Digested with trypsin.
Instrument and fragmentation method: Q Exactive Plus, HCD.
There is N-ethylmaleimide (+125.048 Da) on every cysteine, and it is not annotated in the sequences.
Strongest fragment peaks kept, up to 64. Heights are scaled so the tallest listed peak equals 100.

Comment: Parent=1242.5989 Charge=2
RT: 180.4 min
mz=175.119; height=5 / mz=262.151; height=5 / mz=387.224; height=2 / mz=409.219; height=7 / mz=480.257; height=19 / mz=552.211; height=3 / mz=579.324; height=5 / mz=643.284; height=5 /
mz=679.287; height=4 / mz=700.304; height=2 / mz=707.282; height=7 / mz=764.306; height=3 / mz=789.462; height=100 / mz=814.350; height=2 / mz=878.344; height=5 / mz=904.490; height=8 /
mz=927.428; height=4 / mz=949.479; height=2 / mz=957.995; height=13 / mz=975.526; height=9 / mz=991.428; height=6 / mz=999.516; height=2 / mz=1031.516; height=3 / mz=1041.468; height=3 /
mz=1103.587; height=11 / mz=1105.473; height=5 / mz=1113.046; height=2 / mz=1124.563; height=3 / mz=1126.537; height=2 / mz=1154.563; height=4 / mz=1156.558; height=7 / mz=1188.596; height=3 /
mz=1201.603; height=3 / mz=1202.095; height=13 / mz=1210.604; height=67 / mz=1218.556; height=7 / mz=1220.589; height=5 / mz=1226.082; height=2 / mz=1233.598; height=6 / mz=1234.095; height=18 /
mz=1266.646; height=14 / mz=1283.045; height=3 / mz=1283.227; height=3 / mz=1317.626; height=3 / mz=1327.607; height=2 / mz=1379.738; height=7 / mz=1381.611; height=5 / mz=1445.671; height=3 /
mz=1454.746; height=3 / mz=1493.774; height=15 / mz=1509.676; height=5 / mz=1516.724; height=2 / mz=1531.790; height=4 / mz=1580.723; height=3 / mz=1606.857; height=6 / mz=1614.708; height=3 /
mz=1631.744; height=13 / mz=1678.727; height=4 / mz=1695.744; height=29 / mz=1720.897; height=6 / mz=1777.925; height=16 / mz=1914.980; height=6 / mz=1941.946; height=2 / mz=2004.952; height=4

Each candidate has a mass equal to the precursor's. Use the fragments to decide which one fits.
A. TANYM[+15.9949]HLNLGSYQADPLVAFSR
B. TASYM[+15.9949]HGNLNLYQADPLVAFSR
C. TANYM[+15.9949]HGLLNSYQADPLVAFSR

Chosen: B (TASYM[+15.9949]HGNLNLYQADPLVAFSR). The b and y ion matches total 17 for A, 31 for B and 17 for C.

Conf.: 0.99
Explained peaks: y1+ = 175.119, y2+ = 262.151, y3+ = 409.219, y4+ = 480.257, b5-H2O+ = 552.211, y5+ = 579.324, b6-CH4SO+ = 643.284, a6+ = 679.287, b7-CH4SO+ = 700.304, b6+ = 707.282, b7+ = 764.306, y7+ = 789.462, b8-CH4SO+ = 814.350, b8+ = 878.344, y8+ = 904.490, b9-CH4SO+ = 927.428, y17-NH3++ = 949.479, y17++ = 957.995, y9+ = 975.526, b9+ = 991.428, y18-CH4SO++ = 999.516, y18++ = 1031.516, b10-CH4SO+ = 1041.468, y10+ = 1103.587, b10+ = 1105.473, y19++ = 1113.046, y20-CH4SO++ = 1124.563, b11-CH4SO+ = 1154.563, y20++ = 1156.558, precursor-CH4SO++ = 1210.604, b11+ = 1218.556, precursor-H2O++ = 1233.598, precursor-NH3++ = 1234.095, y11+ = 1266.646, b12-CH4SO+ = 1317.626, y12+ = 1379.738, b12+ = 1381.611, y13+ = 1493.774, b13+ = 1509.676, b14-CH4SO+ = 1516.724, b14+ = 1580.723, y14+ = 1606.857, b15-CH4SO+ = 1631.744, b15-NH3+ = 1678.727, b15+ = 1695.744, y15+ = 1720.897, y16+ = 1777.925, y17+ = 1914.980, b18+ = 2004.952